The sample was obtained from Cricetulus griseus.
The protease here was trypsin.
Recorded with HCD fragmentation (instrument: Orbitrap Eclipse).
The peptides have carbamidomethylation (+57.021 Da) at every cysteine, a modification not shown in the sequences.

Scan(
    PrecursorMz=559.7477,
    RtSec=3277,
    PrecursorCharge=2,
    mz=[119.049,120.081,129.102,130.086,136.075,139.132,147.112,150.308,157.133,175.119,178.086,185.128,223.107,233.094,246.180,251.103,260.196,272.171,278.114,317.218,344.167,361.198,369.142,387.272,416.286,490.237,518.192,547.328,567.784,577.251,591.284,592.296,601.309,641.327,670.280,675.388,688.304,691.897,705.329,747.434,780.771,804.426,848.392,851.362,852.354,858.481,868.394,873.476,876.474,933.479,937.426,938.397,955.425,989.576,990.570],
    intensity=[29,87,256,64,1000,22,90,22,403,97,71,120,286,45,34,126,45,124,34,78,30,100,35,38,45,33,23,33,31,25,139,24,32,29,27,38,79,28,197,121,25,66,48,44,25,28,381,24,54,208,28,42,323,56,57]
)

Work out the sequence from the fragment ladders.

Since the precursor at m/z 559.7477 has charge 2+, its neutral mass is 1117.481 Da.

The y-ion series, read from the C-terminus, with a start of 19.018 (water plus a proton):
y1 175.119: +156.101 = R
y2 361.198: +186.079 = W
y3 490.237: +129.039 = E
y4 591.284: +101.047 = T
y5 705.329: +114.045 = N
y6 868.394: +163.065 = Y
y7 955.425: +87.031 = S
Interval from the last y ion to the full peptide (MH+): 163.06 = Y

Peptide: YSYNTEWR | calculated mass: 1117.483 Da.

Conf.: 99%
Labelled peaks:
136.075  imm. Y
868.394  y6
955.425  y7
223.107  a2
705.329  y5
591.284  y4
251.103  b2
361.198  y2
175.119  y1
688.304  y5-NH3
233.094  b2-H2O
851.362  y6-NH3
938.397  y7-NH3
278.114  int YN
490.237  y3
344.167  y2-NH3
937.426  y7-H2O
Further peaks fit a co-eluting peptide: AIEEQMVAVK (2+), giving y1 147.112, b2 185.128, y2 246.180, y3 317.218, y4 416.286, y5 547.328, y6 675.388, y7 804.426